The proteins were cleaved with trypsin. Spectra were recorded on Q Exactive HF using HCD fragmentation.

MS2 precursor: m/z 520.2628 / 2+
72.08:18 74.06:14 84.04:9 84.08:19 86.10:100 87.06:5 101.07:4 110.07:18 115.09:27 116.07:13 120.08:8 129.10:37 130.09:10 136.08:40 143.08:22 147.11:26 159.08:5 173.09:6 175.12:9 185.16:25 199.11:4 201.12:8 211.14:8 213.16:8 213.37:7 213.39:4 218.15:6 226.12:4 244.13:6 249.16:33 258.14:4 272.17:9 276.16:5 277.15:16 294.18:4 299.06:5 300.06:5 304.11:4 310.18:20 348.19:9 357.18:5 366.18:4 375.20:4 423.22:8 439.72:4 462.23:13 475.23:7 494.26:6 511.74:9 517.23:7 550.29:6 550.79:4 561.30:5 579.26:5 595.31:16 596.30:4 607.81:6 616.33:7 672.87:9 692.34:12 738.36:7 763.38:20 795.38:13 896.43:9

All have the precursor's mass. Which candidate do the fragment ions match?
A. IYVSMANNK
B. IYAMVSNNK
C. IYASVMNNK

Answer: B, IYAMVSNNK. b and y ions matched: 4 for A, 8 for B and 6 for C.

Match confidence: 0.90
Peak annotations: 72.08 -> immonium V, 84.08 -> immonium K-NH3, 86.10 -> immonium L/I, 87.06 -> immonium N, 129.10 -> y1-H2O+, 130.09 -> y1-NH3+, 136.08 -> immonium Y, 147.11 -> y1+, 244.13 -> y2-NH3+, 249.16 -> a2+, 277.15 -> b2+, 348.19 -> b3+, 375.20 -> y3+, 462.23 -> y4+, 511.74 -> precursor-NH3++, 561.30 -> y5+, 692.34 -> y6+, 763.38 -> y7+